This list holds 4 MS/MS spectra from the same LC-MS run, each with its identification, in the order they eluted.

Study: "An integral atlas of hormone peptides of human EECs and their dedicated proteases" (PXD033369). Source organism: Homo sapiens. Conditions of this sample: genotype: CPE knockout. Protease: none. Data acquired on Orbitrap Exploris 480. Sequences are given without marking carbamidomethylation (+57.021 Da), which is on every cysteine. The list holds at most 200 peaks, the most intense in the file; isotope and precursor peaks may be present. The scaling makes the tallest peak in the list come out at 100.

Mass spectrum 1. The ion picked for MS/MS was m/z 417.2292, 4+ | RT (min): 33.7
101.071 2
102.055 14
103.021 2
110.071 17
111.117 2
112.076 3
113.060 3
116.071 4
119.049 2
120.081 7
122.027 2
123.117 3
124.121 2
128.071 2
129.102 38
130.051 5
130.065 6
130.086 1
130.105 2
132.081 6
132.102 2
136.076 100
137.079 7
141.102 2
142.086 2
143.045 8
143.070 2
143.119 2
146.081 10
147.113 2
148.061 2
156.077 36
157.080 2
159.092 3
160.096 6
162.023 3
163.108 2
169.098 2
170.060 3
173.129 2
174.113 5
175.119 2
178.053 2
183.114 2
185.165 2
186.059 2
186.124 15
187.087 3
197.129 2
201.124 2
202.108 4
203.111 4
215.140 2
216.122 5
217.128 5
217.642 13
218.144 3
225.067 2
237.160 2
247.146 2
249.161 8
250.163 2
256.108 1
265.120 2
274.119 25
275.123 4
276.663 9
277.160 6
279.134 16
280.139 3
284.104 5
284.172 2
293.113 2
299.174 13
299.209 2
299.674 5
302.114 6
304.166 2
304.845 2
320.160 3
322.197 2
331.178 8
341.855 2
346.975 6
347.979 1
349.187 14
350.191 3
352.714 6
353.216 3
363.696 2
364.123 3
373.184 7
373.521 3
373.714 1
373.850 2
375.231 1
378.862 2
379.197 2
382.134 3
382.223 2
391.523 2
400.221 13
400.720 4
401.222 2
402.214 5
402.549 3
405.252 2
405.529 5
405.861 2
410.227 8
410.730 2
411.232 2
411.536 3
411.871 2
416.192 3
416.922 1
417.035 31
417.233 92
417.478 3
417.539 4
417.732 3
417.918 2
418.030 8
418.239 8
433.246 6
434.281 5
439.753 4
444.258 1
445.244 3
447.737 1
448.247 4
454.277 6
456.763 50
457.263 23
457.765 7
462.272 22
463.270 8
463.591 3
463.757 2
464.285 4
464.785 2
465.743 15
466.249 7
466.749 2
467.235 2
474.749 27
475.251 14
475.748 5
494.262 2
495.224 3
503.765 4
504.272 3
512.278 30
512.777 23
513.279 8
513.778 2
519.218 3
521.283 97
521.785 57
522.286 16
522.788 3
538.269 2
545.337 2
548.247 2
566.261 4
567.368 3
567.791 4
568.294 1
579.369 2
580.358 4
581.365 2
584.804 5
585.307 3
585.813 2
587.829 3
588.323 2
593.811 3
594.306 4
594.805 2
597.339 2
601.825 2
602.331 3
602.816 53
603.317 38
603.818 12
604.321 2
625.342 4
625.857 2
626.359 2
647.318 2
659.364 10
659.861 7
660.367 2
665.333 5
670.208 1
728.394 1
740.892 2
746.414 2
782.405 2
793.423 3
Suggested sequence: GKYLYEIARRHPY (prob. 99%)
Mass error: +5.4 ppm; Explained intensity: 50%
What each peak is:
136.076 imm(Y)
521.283 y8++
521.785 y8++ isotope
602.816 y9++
456.763 y7++
603.317 y9++ isotope
512.278 y8-H2O++
457.263 y7++ isotope
512.777 y8-H2O++ isotope
462.272 b4
110.071 imm(H)
522.286 y8++ 2nd isotope
279.134 y2
186.124 b2
102.055 imm(E)
349.187 b3
400.221 y6++
603.818 y9++ 2nd isotope
659.364 y10++
513.279 y8-H2O++ 2nd isotope
463.270 b4 isotope
331.178 b3-H2O
137.079 imm(Y) isotope
659.861 y10++ isotope
457.765 y7++ 2nd isotope
402.214 y9+++
625.342 b5
400.720 y6++ isotope
594.306 y9-NH3++
448.247 y7-NH3++
522.788 y8++ 3rd isotope
445.244 b4-NH3
402.549 y9+++ isotope
280.139 y2 isotope
350.191 b3 isotope
593.811 y9-H2O++
660.367 y10++ 2nd isotope
304.845 y7+++
169.098 b2-NH3
265.120 int. YE-CO
626.359 b10++ isotope
604.321 y9++ 3rd isotope
304.166 b5-H2O++
594.805 y9-NH3++ isotope
740.892 y11++
782.405 y6-NH3
293.113 int. YE
405.252 int. KYL
494.262 y11+++
513.778 y8-H2O++ 3rd isotope
625.857 b10++
401.222 y6++ 2nd isotope
597.339 a5
728.394 y5
444.258 b4-H2O

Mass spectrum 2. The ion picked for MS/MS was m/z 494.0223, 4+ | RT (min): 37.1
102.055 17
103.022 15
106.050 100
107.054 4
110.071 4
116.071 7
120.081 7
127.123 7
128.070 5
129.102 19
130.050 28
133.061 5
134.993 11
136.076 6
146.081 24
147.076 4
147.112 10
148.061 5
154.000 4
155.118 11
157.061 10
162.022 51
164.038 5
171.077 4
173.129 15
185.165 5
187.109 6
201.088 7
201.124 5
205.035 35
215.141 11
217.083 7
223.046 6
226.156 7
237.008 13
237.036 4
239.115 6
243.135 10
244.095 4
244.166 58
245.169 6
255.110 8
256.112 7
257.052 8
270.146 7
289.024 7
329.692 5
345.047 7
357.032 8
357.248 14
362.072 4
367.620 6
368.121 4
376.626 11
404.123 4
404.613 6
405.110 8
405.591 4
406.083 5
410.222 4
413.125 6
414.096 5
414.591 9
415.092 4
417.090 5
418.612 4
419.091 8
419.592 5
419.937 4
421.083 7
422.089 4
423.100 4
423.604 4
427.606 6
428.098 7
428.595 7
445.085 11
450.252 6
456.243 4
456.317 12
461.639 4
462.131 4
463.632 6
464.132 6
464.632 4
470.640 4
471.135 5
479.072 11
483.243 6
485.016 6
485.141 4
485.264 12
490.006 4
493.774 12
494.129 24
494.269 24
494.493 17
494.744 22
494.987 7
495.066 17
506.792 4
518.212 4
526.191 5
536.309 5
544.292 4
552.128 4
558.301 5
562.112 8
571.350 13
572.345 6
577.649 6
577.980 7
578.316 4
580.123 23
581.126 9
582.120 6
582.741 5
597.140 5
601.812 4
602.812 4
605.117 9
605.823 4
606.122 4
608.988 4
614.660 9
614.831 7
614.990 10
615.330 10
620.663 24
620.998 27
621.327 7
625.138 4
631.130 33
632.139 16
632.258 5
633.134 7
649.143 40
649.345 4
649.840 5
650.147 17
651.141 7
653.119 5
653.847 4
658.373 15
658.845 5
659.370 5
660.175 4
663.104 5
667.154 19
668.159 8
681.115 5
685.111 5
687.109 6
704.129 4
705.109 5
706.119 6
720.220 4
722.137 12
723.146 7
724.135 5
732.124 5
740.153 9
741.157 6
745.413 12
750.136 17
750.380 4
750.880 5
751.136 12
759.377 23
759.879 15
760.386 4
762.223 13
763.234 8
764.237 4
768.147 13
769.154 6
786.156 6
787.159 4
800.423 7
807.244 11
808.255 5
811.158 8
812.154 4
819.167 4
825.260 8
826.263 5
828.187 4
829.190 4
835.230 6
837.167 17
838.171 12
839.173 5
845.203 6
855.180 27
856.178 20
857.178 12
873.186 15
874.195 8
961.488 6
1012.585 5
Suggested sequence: IETRDGKLVSESSDVLPK (prob. 99%)
Mass error: +6.3 ppm; Explained intensity: 21%
What each peak is:
244.166 y2
620.998 y17+++ isotope
620.663 y17+++
759.377 b14++
129.102 y1-H2O
102.055 imm(E)
759.879 b14++ isotope
658.373 y6
357.248 y3
571.350 y5
456.317 y4
745.413 y7
215.141 a2
147.112 y1
615.330 b11++ isotope
243.135 b2
226.156 y2-H2O
621.327 y17+++ 2nd isotope
614.831 b11++
800.423 b7
577.980 y16+++ isotope
245.169 y2 isotope
961.488 y9
577.649 y16+++
1012.585 b9
750.880 b14-H2O++ isotope
649.840 b12-NH3++
329.692 y6++
410.222 b11+++
506.792 b9++
578.316 y16+++ 2nd isotope
750.380 b14-H2O++
649.345 b12-H2O++
760.386 b14++ 2nd isotope
605.823 b11-H2O++

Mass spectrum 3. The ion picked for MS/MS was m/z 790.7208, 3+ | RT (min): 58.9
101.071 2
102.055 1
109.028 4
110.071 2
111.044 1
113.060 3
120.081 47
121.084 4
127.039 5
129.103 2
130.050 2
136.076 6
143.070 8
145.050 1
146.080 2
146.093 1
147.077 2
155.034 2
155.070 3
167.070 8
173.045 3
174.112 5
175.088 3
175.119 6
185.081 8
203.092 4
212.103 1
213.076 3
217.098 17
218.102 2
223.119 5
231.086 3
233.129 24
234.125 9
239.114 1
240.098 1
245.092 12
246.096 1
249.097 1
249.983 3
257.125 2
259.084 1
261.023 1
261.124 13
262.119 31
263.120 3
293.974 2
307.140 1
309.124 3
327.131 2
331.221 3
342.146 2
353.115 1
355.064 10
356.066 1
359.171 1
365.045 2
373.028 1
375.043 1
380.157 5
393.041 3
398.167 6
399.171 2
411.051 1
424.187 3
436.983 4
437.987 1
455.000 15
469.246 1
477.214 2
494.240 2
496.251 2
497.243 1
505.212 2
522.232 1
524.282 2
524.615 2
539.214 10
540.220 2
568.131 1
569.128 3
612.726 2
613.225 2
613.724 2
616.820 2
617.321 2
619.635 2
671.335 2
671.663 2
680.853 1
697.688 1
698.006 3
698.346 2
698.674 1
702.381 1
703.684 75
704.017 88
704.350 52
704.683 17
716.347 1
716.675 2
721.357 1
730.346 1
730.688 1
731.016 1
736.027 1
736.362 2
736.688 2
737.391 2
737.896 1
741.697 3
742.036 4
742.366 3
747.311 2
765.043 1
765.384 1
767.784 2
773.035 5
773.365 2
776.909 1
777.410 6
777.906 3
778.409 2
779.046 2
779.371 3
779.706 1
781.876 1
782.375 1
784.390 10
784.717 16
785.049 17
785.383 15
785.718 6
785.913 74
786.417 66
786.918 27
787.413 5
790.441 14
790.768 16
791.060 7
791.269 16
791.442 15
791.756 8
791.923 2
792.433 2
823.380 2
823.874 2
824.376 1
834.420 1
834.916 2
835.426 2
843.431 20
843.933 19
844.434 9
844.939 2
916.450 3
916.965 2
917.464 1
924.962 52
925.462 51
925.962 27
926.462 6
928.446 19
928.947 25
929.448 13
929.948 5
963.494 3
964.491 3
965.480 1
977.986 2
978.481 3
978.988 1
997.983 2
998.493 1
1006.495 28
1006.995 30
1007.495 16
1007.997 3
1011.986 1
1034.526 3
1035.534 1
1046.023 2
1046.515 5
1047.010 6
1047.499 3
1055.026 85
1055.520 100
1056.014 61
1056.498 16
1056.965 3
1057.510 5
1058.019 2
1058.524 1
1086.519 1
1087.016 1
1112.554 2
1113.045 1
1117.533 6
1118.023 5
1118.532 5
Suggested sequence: FNPYYDPLQWKSSHFERR (prob. 99%)
Mass error: +2.7 ppm; Explained intensity: 72%
What each peak is:
1055.520 y16++ isotope
704.017 y16+++ isotope
1055.026 y16++
703.684 y16+++
785.913 y12++
786.417 y12++ isotope
1056.014 y16++ 2nd isotope
924.962 y14++
704.350 y16+++ 2nd isotope
925.462 y14++ isotope
120.081 imm(F)
262.119 b2
1006.995 y15++ isotope
1006.495 y15++
786.918 y12++ 2nd isotope
925.962 y14++ 2nd isotope
233.129 int. PY-CO
843.431 y13++
843.933 y13++ isotope
785.049 parent-H2O+++ isotope
704.683 y16+++ 3rd isotope
1007.495 y15++ 2nd isotope
784.717 parent-H2O+++
785.383 parent-H2O+++ 2nd isotope
261.124 int. PY
245.092 b2-NH3
539.214 int. PYYD
234.125 a2
844.434 y13++ 2nd isotope
785.718 parent-H2O+++ 3rd isotope
926.462 y14++ 3rd isotope
777.410 y12-NH3++
175.119 y1
136.076 imm(Y)
1047.010 y16-NH3++ isotope
1046.515 y16-NH3++
787.413 y12++ 3rd isotope
742.036 y17+++ isotope
121.084 imm(F) isotope
777.906 y12-NH3++ isotope
741.697 y17+++
1007.997 y15++ 3rd isotope
331.221 y2
263.120 b2 isotope
916.450 y14-NH3++
742.366 y17+++ 2nd isotope
424.187 int. PYY
540.220 int. PYYD isotope
834.916 y13-NH3++
616.820 y9++
505.212 b4-NH3
110.071 imm(H)
494.240 a4
737.391 y11++
671.335 y15+++
617.321 y9++ isotope
1046.023 y16-H2O++
342.146 b3-NH3
101.071 imm(Q)
778.409 y12-NH3++ 2nd isotope
997.983 y15-NH3++
844.939 y13++ 3rd isotope
680.853 y10++
102.055 imm(E)
998.493 y15-NH3++ isotope
246.096 b2-NH3 isotope
834.420 y13-H2O++
359.171 b3
776.909 y12-H2O++
737.896 y11++ isotope
212.103 int. NP
522.232 b4

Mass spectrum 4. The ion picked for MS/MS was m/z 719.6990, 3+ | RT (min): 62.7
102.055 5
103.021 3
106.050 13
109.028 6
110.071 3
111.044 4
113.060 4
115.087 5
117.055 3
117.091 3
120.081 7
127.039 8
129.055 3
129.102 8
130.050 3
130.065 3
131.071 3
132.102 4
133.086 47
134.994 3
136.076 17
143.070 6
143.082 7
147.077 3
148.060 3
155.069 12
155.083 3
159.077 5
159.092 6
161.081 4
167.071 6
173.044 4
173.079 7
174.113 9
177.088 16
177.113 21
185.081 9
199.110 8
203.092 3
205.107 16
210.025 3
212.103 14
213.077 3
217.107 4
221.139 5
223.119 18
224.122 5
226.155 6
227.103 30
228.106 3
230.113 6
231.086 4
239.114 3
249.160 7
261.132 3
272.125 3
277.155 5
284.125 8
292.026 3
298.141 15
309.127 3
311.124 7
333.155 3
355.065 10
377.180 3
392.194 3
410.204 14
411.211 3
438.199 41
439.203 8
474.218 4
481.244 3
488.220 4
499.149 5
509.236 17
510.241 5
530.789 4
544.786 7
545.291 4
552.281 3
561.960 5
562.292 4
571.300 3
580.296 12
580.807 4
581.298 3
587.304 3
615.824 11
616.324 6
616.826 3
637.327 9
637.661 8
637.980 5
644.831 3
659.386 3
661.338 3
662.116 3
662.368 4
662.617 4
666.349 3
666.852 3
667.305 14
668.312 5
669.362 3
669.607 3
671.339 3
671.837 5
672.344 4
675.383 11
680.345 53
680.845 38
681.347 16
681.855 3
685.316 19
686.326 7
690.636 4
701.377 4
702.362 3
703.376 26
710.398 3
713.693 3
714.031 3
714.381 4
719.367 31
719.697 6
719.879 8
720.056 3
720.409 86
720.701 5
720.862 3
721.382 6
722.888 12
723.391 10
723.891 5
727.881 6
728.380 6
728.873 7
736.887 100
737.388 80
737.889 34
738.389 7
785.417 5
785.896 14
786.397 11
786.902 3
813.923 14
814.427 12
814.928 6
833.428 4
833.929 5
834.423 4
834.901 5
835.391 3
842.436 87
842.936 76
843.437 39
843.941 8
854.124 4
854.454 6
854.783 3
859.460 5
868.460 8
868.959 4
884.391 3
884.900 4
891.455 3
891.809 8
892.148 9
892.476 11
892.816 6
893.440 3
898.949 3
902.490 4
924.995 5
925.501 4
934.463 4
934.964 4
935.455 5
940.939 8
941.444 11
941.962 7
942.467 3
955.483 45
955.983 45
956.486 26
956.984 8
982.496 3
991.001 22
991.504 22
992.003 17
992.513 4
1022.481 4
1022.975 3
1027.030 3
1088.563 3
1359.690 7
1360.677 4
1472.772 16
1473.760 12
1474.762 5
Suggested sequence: KRQFVNEWAAEIPGGPEAAS (prob. 99%)
Mass error: +4.7 ppm; Explained intensity: 56%
What each peak is:
736.887 b12++
842.436 b15++
737.388 b12++ isotope
842.936 b15++ isotope
680.345 b11++
955.983 b17++ isotope
955.483 b17++
438.199 int. PGGPE
843.437 b15++ 2nd isotope
680.845 b11++ isotope
737.889 b12++ 2nd isotope
227.103 int. PE
956.486 b17++ 2nd isotope
991.504 b18++ isotope
991.001 b18++
685.316 y8
509.236 int. PGGPEA
992.003 b18++ 2nd isotope
177.088 y2
681.347 b11++ 2nd isotope
1472.772 b12
298.141 int. PEA
212.103 int. PGG
813.923 b14++
667.305 y8-H2O
106.050 y1
814.427 b14++ isotope
615.824 b10++
284.125 int. GPE
439.203 int. PGGPE isotope
843.941 b15++ 3rd isotope
956.984 b17++ 3rd isotope
199.110 int. PE-CO
738.389 b12++ 3rd isotope
544.786 b8++
120.081 imm(F)
1359.690 b11
143.082 int. AA
727.881 b12-H2O++
616.324 b10++ isotope
728.380 b12-H2O++ isotope
230.113 y3-H2O
814.928 b14++ 2nd isotope
159.092 imm(W)
719.697 parent+++
115.087 int. AA-CO
159.077 y2-H2O
668.312 y8-H2O isotope
785.417 b13++
510.241 int. PGGPEA isotope
671.837 b11-NH3++
833.929 b15-NH3++
102.055 imm(E)
992.513 b18++ 3rd isotope
474.218 y5
672.344 b11-NH3++ isotope
902.490 b7
545.291 b8++ isotope
833.428 b15-H2O++
155.083 int. PG
671.339 b11-H2O++
713.693 parent-H2O+++
571.300 b9-H2O++
272.125 int. AAE
714.031 parent-H2O+++ isotope
228.106 int. PE isotope
616.826 b10++ 2nd isotope
1088.563 b8
982.496 b18-NH3++